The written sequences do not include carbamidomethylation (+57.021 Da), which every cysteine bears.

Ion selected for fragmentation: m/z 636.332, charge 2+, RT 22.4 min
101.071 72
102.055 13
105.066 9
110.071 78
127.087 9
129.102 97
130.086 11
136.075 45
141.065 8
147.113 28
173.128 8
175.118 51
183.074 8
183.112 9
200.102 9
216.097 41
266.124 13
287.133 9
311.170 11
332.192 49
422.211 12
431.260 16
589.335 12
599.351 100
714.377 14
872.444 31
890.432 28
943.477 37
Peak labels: y1 (147.11) | y3 (332.19) | y4 (431.26) | y6 (599.35) | y7 (714.38) | y9 (872.44) | y10 (943.48) | y1-H2O (129.10) | y1-NH3 (130.09) | b2-H2O (183.11) | b3-H2O (311.17) | a2 (173.13) | internal SQA (287.13) | imm(Q) (101.07)
Call: ISQAGTDPAVGQK
Certainty: 0.99
Mods: none
Molecular formula: C53H90N16O20
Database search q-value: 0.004
Source protein: C2H2-type domain-containing protein (DPMN_074677, A0A9D3YFT8)
Observed mass: 1270.649 Da
Order not shown by the fragments: I1-Q3, G5-T6, P8-A9, G11-Q12

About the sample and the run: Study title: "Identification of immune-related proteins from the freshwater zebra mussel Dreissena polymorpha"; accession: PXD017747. Organism: Dreissena polymorpha. Digestion was done with trypsin. Instrument = Q Exactive HF.